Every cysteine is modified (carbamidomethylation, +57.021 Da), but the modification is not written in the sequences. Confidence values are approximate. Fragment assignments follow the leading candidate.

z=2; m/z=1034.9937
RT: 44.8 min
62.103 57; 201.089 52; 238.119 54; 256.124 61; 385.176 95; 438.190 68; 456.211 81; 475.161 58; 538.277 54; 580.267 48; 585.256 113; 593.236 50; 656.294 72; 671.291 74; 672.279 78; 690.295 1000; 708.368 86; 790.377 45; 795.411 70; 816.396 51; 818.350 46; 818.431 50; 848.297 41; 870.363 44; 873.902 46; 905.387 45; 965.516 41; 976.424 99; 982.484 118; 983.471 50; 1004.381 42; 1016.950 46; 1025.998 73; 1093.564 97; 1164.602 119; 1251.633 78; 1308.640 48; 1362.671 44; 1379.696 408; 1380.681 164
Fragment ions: 593.236 is y6, 690.295 is y7 +P, 818.350 is y9 +GA, 905.387 is y10 +S, 976.424 is y11 +A, 708.368 is b7, 965.516 is b10 +SGI, 1093.564 is b11 +Q, 1164.602 is b12 +A, 1251.633 is b13 +S, 1379.696 is b15 +GA, 672.279 is y7-H2O, 538.277 is b11-H2O²⁺, 1362.671 is b15-NH3, 1025.998 is parent-H2O²⁺, 201.089 is EA internal, 456.211 is PGTEA internal, 585.256 is PGTEAE internal
Potential peptides:
1) AISHGIESGIQASGAPGTEAES (90%)
Modified residues: none | Molecular formula: C85H137N25O35 | Error: +0.9 ppm | Explained intensity: 65% | Backbone bonds with an ion: 7 of 21 | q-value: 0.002 | Organism: Haloferax mediterranei | Measured neutral mass: 2067.973 Da | Cleavage: one end was not made by the enzyme | Stretches of unproven order: A1-E7, S8-I10, G14-A15, G17-S22

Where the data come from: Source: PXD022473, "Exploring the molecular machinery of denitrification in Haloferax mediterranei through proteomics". This one is from Haloferax mediterranei ATCC 33500. Sample details: strain: R-4 (ATCC 33500); material: membrane fraction (detergent micelles); genotype: wild type; treatment: anaerobic with 50 mM nitrate (denitrifying); time: 6 days anaerobic incubation; medium: 20% salt water with 0.5% yeast extract; extract: Triton X-100 solubilised membrane proteins; method: reversed-phase peptide LC, positive ESI QTOF, Auto MS/MS. Digestion: trypsin. These are CID spectra.